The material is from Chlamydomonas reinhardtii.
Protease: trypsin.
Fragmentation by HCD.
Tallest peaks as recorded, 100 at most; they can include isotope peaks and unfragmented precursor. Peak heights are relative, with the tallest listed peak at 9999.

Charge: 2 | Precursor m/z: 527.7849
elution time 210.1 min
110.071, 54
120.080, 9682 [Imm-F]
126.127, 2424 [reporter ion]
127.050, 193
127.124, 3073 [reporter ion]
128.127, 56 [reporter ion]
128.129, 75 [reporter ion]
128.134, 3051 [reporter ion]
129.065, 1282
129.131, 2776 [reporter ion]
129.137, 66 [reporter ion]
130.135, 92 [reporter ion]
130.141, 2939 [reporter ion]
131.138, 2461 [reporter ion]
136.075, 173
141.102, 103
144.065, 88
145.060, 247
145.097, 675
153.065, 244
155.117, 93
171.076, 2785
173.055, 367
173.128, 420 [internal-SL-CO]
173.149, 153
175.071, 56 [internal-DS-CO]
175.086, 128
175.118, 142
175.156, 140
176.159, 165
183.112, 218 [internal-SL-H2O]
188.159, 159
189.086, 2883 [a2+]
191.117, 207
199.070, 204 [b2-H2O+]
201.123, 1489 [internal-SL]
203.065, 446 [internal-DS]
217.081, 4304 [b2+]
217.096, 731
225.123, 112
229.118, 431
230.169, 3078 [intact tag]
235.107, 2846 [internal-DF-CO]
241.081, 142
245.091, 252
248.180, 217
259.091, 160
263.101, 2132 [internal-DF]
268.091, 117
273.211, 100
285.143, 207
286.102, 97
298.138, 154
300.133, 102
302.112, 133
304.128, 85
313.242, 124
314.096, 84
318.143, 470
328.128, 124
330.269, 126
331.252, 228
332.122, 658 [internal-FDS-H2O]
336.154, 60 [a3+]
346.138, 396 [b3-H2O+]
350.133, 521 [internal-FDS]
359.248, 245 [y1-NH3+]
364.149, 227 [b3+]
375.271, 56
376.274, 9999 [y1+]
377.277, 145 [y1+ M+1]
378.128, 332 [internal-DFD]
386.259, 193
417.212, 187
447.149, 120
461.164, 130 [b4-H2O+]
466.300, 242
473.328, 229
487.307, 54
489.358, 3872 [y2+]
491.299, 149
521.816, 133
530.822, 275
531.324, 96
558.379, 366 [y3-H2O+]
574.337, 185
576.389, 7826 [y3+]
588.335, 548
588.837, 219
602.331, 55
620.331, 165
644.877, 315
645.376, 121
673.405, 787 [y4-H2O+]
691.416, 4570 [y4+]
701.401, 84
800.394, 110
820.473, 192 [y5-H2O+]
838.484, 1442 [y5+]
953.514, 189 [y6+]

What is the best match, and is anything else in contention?
1) TDFDSLK[+229.1629] (confidence 0.99)

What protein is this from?
Kinesin-like protein KLP1 (KLP1, P46870), residues 644 to 650 (other genes whose proteins hold it: 1).

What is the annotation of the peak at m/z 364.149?
m/z 364.149 is identified as b3+, representing the first 3 residues (TDF), charge 1+.

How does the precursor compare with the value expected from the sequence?
The calculated value is m/z 527.7845, and the resulting error is +0.7 ppm.

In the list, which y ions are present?
y1, y2, y3, y4, y5 and y6.